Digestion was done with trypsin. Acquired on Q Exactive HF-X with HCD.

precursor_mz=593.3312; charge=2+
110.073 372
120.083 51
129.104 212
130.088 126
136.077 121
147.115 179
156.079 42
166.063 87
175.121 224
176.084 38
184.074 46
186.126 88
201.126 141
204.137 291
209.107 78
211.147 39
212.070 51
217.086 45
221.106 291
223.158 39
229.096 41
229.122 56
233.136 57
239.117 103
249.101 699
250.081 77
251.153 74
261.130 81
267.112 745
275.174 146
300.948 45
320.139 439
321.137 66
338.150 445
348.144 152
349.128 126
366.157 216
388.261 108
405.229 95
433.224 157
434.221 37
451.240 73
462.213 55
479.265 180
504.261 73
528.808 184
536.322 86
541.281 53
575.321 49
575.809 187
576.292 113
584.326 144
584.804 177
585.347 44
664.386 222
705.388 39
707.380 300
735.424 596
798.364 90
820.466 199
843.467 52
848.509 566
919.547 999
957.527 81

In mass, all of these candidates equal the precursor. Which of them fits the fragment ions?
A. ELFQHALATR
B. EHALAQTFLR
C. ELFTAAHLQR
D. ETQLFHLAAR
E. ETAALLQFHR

B

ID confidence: 0.99
Fragment annotation: 110.073 Imm-H | 120.083 Imm-F | 175.121 y(1) | 209.107 int HA | 239.117 a(2) | 249.101 b(2)-H2O | 267.112 b(2) | 320.139 b(3)-H2O | 338.150 b(3) | 433.224 b(4)-H2O | 451.240 b(4) | 504.261 b(5)-H2O | 528.808 y(9)^2 | 536.322 y(4) | 584.326 precursor-H2O^2 | 664.386 y(5) | 735.424 y(6) | 848.509 y(7) | 919.547 y(8)